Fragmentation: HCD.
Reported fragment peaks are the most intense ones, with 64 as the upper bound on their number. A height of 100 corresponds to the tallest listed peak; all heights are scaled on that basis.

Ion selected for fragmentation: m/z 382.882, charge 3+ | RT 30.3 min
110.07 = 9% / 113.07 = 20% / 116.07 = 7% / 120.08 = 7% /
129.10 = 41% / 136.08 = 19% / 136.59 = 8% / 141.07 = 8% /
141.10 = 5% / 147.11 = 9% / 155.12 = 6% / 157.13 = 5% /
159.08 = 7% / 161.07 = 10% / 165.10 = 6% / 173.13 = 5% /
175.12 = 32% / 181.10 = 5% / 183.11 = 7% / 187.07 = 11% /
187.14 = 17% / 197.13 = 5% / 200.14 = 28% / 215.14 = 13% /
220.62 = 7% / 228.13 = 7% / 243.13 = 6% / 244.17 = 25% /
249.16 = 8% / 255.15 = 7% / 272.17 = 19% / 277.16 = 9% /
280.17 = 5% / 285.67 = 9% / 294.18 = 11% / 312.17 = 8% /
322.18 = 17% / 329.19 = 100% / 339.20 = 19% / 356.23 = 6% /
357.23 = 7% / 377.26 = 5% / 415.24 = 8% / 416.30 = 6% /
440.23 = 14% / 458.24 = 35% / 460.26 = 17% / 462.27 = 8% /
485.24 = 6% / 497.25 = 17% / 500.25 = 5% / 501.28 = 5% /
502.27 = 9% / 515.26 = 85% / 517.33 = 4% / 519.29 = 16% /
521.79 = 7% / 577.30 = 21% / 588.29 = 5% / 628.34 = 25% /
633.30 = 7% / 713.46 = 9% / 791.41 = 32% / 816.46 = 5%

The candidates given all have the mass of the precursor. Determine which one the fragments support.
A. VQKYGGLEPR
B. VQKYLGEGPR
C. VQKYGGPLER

Candidate B, VQKYLGEGPR. How many b and y ions does each candidate match? 9 for A, 13 for B and 7 for C.

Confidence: very strong
Fragment annotation:
  329.19 y3
  515.26 y5
  458.24 y4
  175.12 y1
  791.41 y7
  200.14 a2
  628.34 y6
  339.20 b3-NH3
  272.17 y2
  136.08 imm Y
  460.26 y8²⁺
  497.25 y5-H2O
  519.29 b4
  440.23 y4-H2O
  187.07 GE internal
  277.16 YL internal
  502.27 b4-NH3
  462.27 KYLG internal
  136.59 y2²⁺
  312.17 y3-NH3
  249.16 YL-CO internal
  159.08 GE-CO internal
  220.62 y4-H2O²⁺
  228.13 b2
  255.15 y2-NH3
  165.10 y3²⁺
  356.23 b3
  501.28 b4-H2O